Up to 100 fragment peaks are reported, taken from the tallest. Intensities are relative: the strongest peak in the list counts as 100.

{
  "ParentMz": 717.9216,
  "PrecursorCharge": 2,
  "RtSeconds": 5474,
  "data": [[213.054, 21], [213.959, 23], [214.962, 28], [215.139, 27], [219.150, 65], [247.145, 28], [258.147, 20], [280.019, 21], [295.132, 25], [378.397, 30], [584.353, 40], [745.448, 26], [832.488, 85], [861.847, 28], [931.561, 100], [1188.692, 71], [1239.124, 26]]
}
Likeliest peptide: VFSGLVSTGLK(lac)VR
Confidence: 0.35
Close rivals: none close
Measured neutral mass: 1433.829 Da
Annotated peaks:
745.448 → y6+
832.488 → y7+ +S
931.561 → y8+ +V
1188.692 → y11+ +SGL
247.145 → b2+ +VF
219.150 → a2+
258.147 → internal SGL

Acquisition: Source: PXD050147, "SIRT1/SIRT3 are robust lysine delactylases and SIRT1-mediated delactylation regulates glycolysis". The biological source of the sample is Homo sapiens. Sample conditions: strain: HepG2; material: cells; health: hepatoblastoma; genotype: wild type; extract: lysine lactylation peptide enrichment (pan anti-Kla). Proteolysis was carried out with trypsin. Mass spectrometer Q Exactive HF, fragmentation HCD.